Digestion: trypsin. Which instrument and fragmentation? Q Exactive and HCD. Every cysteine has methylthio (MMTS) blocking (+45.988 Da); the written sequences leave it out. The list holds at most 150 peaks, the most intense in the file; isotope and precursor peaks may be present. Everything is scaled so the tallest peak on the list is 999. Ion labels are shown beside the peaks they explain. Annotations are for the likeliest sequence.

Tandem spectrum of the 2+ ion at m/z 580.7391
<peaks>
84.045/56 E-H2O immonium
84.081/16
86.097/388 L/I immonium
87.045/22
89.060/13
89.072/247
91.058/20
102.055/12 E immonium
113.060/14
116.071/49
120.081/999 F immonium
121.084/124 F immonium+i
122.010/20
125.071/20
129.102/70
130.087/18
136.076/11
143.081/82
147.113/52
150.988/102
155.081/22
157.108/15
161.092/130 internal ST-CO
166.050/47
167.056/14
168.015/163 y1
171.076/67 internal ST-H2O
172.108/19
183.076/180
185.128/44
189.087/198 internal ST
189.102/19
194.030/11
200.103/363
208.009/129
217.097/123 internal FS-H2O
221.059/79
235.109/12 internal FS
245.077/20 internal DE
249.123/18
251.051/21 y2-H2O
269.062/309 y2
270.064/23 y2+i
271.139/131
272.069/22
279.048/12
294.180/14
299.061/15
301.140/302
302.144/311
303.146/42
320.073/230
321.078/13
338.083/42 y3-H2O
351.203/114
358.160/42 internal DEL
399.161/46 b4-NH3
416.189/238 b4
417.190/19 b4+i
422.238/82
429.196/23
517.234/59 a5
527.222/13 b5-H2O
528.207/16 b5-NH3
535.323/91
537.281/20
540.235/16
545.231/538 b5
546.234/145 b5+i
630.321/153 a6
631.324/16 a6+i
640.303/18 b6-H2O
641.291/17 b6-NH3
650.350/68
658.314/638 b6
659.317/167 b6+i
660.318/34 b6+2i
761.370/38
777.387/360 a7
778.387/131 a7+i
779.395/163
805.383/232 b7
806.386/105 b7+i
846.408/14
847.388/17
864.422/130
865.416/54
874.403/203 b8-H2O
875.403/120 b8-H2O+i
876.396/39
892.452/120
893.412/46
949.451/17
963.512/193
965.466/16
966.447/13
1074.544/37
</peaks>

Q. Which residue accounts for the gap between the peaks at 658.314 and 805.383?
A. The spacing comes out at 147.069. That corresponds to phenylalanine (F), residue mass 147.068.

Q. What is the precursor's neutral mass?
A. The value is 1159.464 Da, the product of (m/z − 1.00728) and 2.

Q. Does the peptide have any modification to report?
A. None.

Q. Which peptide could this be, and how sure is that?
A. RGSDELFSTC, firm